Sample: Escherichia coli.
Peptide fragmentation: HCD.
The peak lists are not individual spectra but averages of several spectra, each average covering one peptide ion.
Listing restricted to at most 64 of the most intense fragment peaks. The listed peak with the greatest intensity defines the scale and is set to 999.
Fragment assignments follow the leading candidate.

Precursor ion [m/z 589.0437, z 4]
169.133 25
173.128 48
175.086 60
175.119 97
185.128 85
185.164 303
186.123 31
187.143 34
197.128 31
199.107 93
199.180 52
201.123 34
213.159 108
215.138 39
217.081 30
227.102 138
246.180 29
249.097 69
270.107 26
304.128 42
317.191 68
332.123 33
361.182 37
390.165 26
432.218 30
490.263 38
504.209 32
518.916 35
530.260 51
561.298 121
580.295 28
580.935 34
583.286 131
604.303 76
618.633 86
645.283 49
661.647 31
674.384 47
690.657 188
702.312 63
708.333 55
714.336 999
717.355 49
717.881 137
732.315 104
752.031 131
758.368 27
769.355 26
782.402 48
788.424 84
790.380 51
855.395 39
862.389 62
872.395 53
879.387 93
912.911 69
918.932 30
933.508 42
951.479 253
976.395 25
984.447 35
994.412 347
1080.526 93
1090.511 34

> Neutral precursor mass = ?
2352.146 Da, which is the difference m/z − 1.00728 multiplied by 4.

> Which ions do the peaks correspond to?
175.119 (y1), 185.128 (internal IA), 185.164 (a2), 213.159 (b2), 217.081 (internal SE), 317.191 (y3), 432.218 (y4), 518.916 (y13+++), 580.935 (y15+++), 618.633 (y16+++), 661.647 (y17+++), 690.657 (y18+++), 714.336 (y19+++), 752.031 (y20+++), 769.355 (y13-NH3++), 862.389 (y15-NH3++), 918.932 (y16-NH3++)

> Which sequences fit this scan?
VIASELGEERFSQGRFDDAAR - 0.99

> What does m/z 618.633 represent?
m/z 618.633 is assigned as y16+++, that is, the last 16 residues (LGEERFSQGRFDDAAR), charge 3+.

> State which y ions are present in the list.
y1, y3, y4, y13, y15, y16, y17, y18, y19 and y20.

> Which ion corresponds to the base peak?
Peak at m/z 714.336, assigned y19+++: the last 19 residues (ASELGEERFSQGRFDDAAR), charge 3+.